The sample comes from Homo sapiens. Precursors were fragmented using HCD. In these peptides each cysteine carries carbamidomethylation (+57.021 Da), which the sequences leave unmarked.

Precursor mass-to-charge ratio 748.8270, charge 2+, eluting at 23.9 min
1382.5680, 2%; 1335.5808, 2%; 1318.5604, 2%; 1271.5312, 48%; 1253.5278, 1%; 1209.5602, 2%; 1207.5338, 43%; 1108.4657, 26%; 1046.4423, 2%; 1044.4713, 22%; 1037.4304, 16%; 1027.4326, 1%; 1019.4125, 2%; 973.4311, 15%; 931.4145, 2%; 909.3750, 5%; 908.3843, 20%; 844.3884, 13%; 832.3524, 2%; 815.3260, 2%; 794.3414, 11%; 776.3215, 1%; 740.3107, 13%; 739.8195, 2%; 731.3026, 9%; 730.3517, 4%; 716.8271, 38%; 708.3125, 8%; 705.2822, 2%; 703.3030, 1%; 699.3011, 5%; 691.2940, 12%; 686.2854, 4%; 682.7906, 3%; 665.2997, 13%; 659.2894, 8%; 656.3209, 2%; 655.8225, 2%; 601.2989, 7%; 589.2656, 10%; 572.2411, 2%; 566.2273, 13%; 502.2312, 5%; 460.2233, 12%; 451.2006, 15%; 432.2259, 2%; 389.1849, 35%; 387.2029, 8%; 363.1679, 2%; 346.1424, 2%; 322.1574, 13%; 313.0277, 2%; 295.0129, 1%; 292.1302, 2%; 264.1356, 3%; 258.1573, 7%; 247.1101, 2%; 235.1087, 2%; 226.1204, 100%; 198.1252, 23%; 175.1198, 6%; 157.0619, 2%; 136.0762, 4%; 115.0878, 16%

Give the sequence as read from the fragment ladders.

Precursor: m/z 748.8270; charge: 2+; neutral mass: 1495.639 Da.

Reading the y ions from the C-terminus, with water plus a proton (19.018) as the start:
y1 175.1198: +156.1020 = R
y2 322.1574: +147.0376 = M(+15.99)
y3 451.2006: +129.0432 = E
y4 566.2273: +115.0267 = D
y5 665.2997: +99.0724 = V
y6 794.3414: +129.0417 = E
y7 908.3843: +114.0429 = N
y8 1037.4304: +129.0461 = E
y9 1108.4657: +71.0353 = A
y10 1271.5312: +163.0655 = Y
Delta (MH+ - last y): 225.12 = maybe P + Q; order not shown

The b ions, taken from the N-terminus, build up from a proton (1.007):
b2 226.1204: +225.1131 = maybe P + Q; order not shown
b3 389.1849: +163.0645 = Y
b4 460.2233: +71.0384 = A
b5 589.2656: +129.0423 = E
b6 703.3030: +114.0374 = N
b7 832.3524: +129.0494 = E
b8 931.4145: +99.0621 = V
b9 1046.4423: +115.0278 = D
Subtract the last b ion from the whole peptide (MH+, less water): 432.19 = an unassigned stretch

What the steps support is [gap 225.1131]YAENEVDEM(ox)R; they leave the rest open.

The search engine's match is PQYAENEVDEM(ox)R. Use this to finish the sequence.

225.1131 Da is PQ, whose residues add up to 225.111.
Calculated mass 1495.625 Da; observed 1495.639 Da.

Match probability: 99%
Ions assigned: 175.12 -> y1, 322.16 -> y2, 451.20 -> y3, 566.23 -> y4, 665.30 -> y5, 794.34 -> y6, 908.38 -> y7, 1037.43 -> y8, 1108.47 -> y9, 1271.53 -> y10, 226.12 -> b2, 389.18 -> b3, 460.22 -> b4, 589.27 -> b5, 703.30 -> b6, 832.35 -> b7, 931.41 -> b8, 1046.44 -> b9, 258.16 -> y2-CH4SO, 387.20 -> y3-CH4SO, 502.23 -> y4-CH4SO, 601.30 -> y5-CH4SO, 844.39 -> y7-CH4SO, 973.43 -> y8-CH4SO, 1019.41 -> y8-H2O, 1044.47 -> y9-CH4SO, 1207.53 -> y10-CH4SO, 1253.53 -> y10-H2O, 1382.57 -> y11-NH3, 691.29 -> y11-H2O++, 572.24 -> b5-NH3, 686.29 -> b6-NH3, 815.33 -> b7-NH3, 198.13 -> a2, 432.23 -> a4, 716.83 -> parent-CH4SO++, 739.82 -> parent-H2O++, 740.31 -> parent-NH3++, 235.11 -> YA internal, 264.14 -> QY-CO internal, 292.13 -> QY internal, 363.17 -> QYA internal, 136.08 -> imm(Y)